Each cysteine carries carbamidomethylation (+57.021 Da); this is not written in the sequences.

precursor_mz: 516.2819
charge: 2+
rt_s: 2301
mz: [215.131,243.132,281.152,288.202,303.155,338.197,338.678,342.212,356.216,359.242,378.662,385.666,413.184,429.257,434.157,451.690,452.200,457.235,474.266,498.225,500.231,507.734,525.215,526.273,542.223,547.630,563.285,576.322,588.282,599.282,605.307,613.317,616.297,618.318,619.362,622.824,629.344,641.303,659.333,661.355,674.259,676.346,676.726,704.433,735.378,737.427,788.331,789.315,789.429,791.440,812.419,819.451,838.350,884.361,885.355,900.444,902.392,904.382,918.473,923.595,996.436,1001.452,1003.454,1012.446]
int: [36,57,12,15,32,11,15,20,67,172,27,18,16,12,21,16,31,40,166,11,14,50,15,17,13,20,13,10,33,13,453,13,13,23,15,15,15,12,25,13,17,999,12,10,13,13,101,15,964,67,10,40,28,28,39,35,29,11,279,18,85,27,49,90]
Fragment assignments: 288.20 [y2], 359.24 [y3], 474.27 [y4], 605.31 [y5], 303.16 [y5^2+], 676.35 [y6], 338.68 [y6^2+], 789.43 [y7], 918.47 [y8], 243.13 [b2], 356.22 [b3], 342.21 [y3-NH3], 457.24 [y4-NH3], 588.28 [y5-NH3], 900.44 [y8-H2O]
Ranking:
  LEIAMDALR (99%)
Modifications: none
Molecular formula: C44H78N12O14S
Calculated monoisotopic mass: 1030.5481 Da
Mass error: +1.1 ppm
Matched intensity: 73%
Cleavages seen: 7 of 8
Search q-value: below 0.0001

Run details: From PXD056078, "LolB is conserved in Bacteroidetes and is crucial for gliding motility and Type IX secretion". This one is from Flavobacterium johnsoniae. Outer membrane fractions of Flavobacterium johnsoniae wild type and lolA1 or lolB1 deletion strains grown in rich CYE medium were compared by label-free proteomics. The aim was to see which outer membrane proteins and lipoproteins, especially gliding and Type IX secretion components, depend on LolA1 and LolB1. Proteolytic enzyme: trypsin. Tandem mass spectra were obtained on timsTOF Pro.